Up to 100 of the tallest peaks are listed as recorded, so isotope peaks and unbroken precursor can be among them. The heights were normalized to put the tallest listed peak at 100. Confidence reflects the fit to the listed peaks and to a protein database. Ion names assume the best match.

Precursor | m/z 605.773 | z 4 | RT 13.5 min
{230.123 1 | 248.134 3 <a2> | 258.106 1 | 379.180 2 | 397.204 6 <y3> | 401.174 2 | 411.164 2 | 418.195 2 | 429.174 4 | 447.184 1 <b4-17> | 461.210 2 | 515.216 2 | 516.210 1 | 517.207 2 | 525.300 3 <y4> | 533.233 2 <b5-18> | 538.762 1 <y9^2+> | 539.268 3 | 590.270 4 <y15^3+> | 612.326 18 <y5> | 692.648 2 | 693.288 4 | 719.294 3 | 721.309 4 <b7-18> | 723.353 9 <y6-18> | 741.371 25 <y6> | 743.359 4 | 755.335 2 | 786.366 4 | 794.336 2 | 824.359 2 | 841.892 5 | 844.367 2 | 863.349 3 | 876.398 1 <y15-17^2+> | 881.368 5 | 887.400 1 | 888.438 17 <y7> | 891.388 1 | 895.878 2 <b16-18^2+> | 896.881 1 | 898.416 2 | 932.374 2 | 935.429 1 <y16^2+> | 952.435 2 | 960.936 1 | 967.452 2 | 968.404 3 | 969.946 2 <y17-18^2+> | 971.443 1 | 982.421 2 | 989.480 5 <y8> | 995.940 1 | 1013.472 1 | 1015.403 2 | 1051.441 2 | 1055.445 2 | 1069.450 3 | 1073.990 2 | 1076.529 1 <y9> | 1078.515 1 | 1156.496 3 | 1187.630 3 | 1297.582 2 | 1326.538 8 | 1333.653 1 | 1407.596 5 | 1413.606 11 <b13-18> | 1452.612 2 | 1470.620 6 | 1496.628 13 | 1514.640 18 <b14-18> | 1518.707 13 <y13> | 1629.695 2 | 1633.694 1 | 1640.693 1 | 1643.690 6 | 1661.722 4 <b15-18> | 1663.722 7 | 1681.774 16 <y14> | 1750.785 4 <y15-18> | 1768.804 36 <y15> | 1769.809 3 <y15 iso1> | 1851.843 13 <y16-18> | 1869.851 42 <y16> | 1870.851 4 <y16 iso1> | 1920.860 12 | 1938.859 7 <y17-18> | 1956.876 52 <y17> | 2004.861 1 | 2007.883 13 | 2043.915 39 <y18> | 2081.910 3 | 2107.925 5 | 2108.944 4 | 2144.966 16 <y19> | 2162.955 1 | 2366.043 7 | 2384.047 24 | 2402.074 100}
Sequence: QFTSSTSYNRGDSTFESKSYK
Reliability: 99%
Modifications: none
Calculated mass: 2419.0928 Da
Share of listed intensity explained: 54%
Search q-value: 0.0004
Protein: Fibrinogen alpha chain (FGA, P02671)
Position in protein: 582-602
Taxon: Homo sapiens
Order taken from the database: Q1-F2, N9-D12, S19-K21

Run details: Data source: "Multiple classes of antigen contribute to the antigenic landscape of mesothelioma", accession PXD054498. Sample origin: Homo sapiens. Pleural effusion cells lysed; HLA class I complexes immunoprecipitated with W6/32 on Protein A resin, eluted with 10% acetic acid, filtered through a 5 kDa cutoff; Evosep One Whisper 20 SPD, timsTOF Pro 2 DDA with iRT peptides. These peptides were analyzed without prior protease digestion. The mass spectrometer used for acquisition was Bruker Daltonics timsTOF series.